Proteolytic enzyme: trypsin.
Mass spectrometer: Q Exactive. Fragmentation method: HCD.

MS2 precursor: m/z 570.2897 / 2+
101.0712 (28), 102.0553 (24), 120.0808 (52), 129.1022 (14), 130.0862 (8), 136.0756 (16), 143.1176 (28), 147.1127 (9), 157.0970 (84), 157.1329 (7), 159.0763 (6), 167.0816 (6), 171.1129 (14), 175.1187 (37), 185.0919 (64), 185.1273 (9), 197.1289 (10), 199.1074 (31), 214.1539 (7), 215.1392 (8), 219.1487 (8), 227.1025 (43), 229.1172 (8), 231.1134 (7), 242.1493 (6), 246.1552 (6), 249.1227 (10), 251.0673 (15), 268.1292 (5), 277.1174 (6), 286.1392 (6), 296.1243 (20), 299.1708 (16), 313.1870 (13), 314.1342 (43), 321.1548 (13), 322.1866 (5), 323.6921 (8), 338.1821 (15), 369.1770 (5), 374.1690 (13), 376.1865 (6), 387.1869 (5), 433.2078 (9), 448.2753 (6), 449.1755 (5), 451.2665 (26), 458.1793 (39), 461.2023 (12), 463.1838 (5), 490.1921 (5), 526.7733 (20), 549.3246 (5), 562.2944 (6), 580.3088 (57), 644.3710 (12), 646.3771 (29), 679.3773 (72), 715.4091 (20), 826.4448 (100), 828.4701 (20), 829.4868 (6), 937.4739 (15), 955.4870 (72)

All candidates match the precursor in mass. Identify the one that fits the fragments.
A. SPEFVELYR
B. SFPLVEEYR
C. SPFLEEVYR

Selected: A, SPEFVELYR.

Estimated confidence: 0.99
Marked peaks: {"Imm-E": 102.0553, "Imm-F": 120.0808, "Imm-Y": 136.0756, "a2": 157.0970, "b2-H2O": 167.0816, "y1": 175.1187, "b2": 185.0919, "int PE-CO": 199.1074, "int PE": 227.1025, "int VE": 229.1172, "int EF-CO": 249.1227, "int EF": 277.1174, "a3": 286.1392, "b3-H2O": 296.1243, "b3": 314.1342, "y2-NH3": 321.1548, "y2": 338.1821, "int PEF": 374.1690, "int EFV": 376.1865, "a4": 433.2078, "y3": 451.2665, "b4": 461.2023, "y8 2+": 526.7733, "y4-H2O": 562.2944, "y4": 580.3088, "y5": 679.3773, "y6": 826.4448, "y7-H2O": 937.4739, "y7": 955.4870}